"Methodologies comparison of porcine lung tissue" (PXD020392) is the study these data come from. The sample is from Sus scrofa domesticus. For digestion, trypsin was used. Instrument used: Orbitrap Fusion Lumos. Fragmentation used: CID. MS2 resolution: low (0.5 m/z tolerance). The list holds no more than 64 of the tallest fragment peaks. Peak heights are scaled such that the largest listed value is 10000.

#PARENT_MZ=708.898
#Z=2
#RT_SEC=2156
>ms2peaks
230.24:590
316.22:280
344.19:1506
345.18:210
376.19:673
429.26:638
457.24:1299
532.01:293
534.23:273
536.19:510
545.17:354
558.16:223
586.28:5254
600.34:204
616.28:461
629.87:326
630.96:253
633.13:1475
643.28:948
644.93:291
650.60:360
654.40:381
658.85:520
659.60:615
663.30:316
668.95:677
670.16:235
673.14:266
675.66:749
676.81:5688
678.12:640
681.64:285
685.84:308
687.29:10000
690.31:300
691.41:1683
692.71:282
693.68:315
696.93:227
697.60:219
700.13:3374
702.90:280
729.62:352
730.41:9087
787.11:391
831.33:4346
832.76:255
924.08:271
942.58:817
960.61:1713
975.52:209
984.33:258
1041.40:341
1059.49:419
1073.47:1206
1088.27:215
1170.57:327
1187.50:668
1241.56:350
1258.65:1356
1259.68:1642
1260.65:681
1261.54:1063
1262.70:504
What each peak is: 376.19 (y1 +K[+229.1629]); 536.19 (y2 +C[+57.0215]); 633.13 (y3 +P); 730.41 (y4 +P); 831.33 (y5 +T); 960.61 (y6 +E); 1073.47 (y7 +L); 344.19 (b1 +[+229.1629]-N); 457.24 (b2 +L); 586.28 (b3 +E); 687.29 (b4 +T); 1041.40 (b7 +PPC[+57.0215]); 616.28 (y3-NH3); 316.22 (a1); 429.26 (a2); 700.13 (precursor-H2O++)
Plausible peptides:
  [+229.1629]-NLETPPC[+57.0215]K[+229.1629]	99%
PTMs: a TMT 6/10/11-plex tag on the N-terminus, carbamidomethylation on C7 and a TMT 6/10/11-plex tag on K8
Elemental formula: C56[13C]8H107N13[15N]2O18S
Theoretical neutral mass: 1415.7848 Da
Backbone bonds with an ion: 7 of 7
Order taken from the database: none